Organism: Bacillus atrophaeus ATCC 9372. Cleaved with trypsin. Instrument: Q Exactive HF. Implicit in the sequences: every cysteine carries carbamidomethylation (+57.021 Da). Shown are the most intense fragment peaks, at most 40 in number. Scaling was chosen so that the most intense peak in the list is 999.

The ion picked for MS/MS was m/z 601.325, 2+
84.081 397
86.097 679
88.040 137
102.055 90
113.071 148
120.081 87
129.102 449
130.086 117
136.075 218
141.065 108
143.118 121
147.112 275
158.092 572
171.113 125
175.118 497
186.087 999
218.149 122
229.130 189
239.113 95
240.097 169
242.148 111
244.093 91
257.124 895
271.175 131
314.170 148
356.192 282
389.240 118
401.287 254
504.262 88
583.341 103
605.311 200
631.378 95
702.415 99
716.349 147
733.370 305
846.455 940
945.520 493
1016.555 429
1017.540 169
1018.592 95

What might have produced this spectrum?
{"NAAVIQTDIEK": "confident, 99%"}

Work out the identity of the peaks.
147.112 -> y1+ | 389.240 -> y3+ | 504.262 -> y4+ | 605.311 -> y5+ | 733.370 -> y6+ | 846.455 -> y7+ | 945.520 -> y8+ | 1016.555 -> y9+ | 186.087 -> b2+ | 257.124 -> b3+ | 356.192 -> b4+ | 129.102 -> y1-H2O+ | 130.086 -> y1-NH3+ | 716.349 -> y6-NH3+ | 239.113 -> b3-H2O+ | 240.097 -> b3-NH3+ | 158.092 -> a2+ | 229.130 -> a3+ | 143.118 -> AV-CO internal | 171.113 -> AV internal | 242.148 -> IQ internal | 84.081 -> imm(K-NH3) | 86.097 -> imm(L/I) | 88.040 -> imm(D) | 102.055 -> imm(E)

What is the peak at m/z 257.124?
The signal at m/z 257.124 corresponds to b3+, namely the first 3 residues (NAA), charge 1+.

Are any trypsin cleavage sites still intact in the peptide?
Count: 0.

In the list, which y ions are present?
y1, y3, y4, y5, y6, y7, y8 and y9.